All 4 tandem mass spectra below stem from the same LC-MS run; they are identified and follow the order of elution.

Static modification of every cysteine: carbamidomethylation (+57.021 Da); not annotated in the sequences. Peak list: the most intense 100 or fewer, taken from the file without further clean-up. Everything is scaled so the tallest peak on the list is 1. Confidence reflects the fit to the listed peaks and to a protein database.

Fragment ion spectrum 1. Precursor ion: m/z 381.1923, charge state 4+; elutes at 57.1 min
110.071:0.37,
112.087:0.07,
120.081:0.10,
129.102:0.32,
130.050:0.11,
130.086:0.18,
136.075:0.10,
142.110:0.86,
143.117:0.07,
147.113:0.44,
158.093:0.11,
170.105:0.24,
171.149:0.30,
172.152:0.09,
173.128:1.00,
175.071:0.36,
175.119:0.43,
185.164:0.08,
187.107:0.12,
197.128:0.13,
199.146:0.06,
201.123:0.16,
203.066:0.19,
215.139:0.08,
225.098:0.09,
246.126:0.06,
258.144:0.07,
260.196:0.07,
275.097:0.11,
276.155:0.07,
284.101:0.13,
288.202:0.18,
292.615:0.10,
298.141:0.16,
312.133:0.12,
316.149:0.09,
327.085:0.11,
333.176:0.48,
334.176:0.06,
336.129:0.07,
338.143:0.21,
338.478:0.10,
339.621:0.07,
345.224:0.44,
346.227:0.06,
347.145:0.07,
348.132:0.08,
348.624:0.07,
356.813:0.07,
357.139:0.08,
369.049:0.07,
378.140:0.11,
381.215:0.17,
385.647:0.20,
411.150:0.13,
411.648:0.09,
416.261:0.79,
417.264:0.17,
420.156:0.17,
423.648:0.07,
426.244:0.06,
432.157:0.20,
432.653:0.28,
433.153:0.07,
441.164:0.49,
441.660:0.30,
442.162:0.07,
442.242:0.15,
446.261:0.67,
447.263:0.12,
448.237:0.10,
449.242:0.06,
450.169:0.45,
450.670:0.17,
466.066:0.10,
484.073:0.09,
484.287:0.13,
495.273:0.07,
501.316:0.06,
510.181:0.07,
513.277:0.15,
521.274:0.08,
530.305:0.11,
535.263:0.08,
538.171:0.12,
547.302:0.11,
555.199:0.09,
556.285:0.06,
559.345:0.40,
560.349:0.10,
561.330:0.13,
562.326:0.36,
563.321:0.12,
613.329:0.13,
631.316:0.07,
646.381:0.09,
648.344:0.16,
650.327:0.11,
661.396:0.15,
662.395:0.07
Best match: QEHCIQLESHLK - 90%
Share of listed intensity explained: 11%
Backbone bonds with an ion: 5 of 11
Neutral mass: 1520.740 Da
Ion assignments: {"147.113": "y1", "260.196": "y2", "484.287": "y4", "613.329": "y5", "555.199": "b4", "129.102": "y1-H2O", "130.086": "y1-NH3", "378.140": "b3-NH3", "538.171": "b4-NH3", "110.071": "imm H"}
Apparently also in the isolation window: DSLLGEK, charge 2, m/z 381.21; its peaks: b2 203.066, y2 276.155, b3 316.149, y3 333.176, y4 446.261, y5 559.345

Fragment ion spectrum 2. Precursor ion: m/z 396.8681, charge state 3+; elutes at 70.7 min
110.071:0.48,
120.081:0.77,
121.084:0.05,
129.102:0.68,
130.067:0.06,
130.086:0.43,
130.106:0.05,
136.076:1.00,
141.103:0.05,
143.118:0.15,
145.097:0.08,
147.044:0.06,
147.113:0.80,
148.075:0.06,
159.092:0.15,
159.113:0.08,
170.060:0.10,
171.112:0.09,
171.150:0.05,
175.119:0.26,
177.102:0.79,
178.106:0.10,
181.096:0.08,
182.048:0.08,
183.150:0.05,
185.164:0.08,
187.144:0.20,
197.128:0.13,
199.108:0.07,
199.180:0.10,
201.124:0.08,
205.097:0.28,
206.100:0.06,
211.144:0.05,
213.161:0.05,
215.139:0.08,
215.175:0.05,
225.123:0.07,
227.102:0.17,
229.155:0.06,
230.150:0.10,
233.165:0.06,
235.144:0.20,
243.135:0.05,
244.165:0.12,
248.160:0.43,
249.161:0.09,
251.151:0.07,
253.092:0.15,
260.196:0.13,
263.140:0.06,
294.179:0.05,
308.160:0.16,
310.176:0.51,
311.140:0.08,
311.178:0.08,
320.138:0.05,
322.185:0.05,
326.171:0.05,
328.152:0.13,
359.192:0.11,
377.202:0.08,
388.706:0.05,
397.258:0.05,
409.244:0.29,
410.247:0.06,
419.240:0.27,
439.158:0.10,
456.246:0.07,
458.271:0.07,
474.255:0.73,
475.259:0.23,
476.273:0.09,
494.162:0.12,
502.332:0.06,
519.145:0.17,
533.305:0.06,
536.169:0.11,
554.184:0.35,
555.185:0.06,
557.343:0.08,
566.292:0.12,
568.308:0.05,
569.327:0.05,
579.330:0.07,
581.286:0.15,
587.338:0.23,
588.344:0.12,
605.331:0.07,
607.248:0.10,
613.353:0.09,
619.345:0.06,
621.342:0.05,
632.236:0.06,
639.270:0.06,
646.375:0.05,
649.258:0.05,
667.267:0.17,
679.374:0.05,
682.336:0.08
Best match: DGEHDLIVYK - 99%
Share of listed intensity explained: 34%
Backbone bonds with an ion: 6 of 9
Neutral mass: 1187.582 Da
Ion assignments: {"147.113": "y1", "310.176": "y2", "409.244": "y3", "439.158": "b4", "554.184": "b5", "667.267": "b6", "129.102": "y1-H2O", "130.086": "y1-NH3", "536.169": "b5-H2O", "649.258": "b6-H2O", "639.270": "a6", "110.071": "imm H", "136.076": "imm Y", "130.106": "y1-H2O iso1", "311.178": "y2 iso1", "410.247": "y3 iso1", "555.185": "b5 iso1"}

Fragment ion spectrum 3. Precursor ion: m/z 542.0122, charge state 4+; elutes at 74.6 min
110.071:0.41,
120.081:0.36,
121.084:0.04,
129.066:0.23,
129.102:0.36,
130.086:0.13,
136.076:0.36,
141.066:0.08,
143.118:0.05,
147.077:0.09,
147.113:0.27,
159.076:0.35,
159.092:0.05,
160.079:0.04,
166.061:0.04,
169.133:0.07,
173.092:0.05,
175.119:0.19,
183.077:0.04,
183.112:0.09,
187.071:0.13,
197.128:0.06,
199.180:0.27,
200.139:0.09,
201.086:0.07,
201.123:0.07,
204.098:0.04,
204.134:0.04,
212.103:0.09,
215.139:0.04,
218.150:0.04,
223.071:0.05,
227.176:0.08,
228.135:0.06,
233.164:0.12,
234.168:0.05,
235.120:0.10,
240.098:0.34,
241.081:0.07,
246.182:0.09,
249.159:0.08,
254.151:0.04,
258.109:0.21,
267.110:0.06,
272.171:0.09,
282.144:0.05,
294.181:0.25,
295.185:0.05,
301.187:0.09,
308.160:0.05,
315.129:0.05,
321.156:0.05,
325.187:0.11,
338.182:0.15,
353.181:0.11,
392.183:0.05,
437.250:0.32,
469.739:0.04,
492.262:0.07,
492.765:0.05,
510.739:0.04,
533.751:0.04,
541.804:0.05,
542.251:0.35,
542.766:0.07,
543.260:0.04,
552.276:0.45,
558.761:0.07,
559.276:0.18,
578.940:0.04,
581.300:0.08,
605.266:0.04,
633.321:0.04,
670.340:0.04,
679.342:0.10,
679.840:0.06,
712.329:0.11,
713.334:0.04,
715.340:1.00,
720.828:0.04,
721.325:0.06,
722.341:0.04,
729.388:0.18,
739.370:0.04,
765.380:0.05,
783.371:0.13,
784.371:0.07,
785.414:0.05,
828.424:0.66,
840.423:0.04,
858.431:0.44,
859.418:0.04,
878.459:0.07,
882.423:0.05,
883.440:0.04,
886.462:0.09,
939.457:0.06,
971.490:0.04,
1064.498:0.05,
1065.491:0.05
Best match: DAQVQEHPSASHLENIDFK - 90%
Share of listed intensity explained: 23%
Backbone bonds with an ion: 7 of 18
Neutral mass: 2164.020 Da
Ion assignments: {"147.113": "y1", "294.181": "y2", "765.380": "y6", "878.459": "y7", "679.342": "y12^2", "187.071": "b2", "315.129": "b3", "129.102": "y1-H2O", "130.086": "y1-NH3", "392.183": "y3-NH3", "670.340": "y12-H2O^2", "159.076": "a2", "722.341": "parent^3", "110.071": "imm H", "120.081": "imm F", "121.084": "imm F iso1", "160.079": "a2 iso1", "295.185": "y2 iso1", "679.840": "y12^2 iso1"}

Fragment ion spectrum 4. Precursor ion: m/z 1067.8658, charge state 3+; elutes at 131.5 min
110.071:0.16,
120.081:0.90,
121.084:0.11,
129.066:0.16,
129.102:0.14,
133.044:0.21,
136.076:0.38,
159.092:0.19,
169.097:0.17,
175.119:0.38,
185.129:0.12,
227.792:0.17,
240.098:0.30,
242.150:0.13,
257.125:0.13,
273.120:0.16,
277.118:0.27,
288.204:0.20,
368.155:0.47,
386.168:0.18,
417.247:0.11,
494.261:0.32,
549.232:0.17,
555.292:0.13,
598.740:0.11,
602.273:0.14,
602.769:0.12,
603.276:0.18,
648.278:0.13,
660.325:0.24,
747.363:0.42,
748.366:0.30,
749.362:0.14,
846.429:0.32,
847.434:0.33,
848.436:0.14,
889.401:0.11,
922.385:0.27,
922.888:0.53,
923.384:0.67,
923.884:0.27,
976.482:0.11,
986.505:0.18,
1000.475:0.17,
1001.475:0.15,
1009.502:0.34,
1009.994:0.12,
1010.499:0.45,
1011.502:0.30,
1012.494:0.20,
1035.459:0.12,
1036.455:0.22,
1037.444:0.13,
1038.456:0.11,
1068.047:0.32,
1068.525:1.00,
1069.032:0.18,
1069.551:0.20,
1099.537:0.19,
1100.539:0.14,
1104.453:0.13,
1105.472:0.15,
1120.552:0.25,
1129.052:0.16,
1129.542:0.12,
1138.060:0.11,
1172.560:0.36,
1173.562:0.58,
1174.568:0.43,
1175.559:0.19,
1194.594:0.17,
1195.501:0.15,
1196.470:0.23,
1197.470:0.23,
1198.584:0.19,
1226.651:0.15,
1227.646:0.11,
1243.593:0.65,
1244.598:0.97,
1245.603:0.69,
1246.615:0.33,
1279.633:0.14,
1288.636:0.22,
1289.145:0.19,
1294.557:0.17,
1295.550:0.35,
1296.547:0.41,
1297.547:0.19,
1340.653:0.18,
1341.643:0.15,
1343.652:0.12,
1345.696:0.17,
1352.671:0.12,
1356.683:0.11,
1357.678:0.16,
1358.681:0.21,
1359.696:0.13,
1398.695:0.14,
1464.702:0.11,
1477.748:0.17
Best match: EQQLQSTLQQAQGFHSEIEDFLLELNR - 90%
Share of listed intensity explained: 14%
Backbone bonds with an ion: 5 of 26
Neutral mass: 3200.576 Da
Ion assignments: {"175.119": "y1", "1477.748": "y12", "1009.502": "y17^2", "386.168": "b3", "1279.633": "b22^2", "1129.052": "y19-NH3^2", "1343.652": "y23-NH3^2", "240.098": "b2-H2O", "368.155": "b3-H2O", "110.071": "imm H", "120.081": "imm F", "121.084": "imm F iso1"}

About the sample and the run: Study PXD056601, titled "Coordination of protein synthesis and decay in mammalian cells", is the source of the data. The biological source of the sample is Mus musculus. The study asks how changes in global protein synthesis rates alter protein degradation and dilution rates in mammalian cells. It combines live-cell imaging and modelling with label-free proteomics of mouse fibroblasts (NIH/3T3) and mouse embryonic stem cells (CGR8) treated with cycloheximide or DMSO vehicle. The digestion used trypsin. Instrument: Orbitrap Exploris 480 (fragmentation by HCD).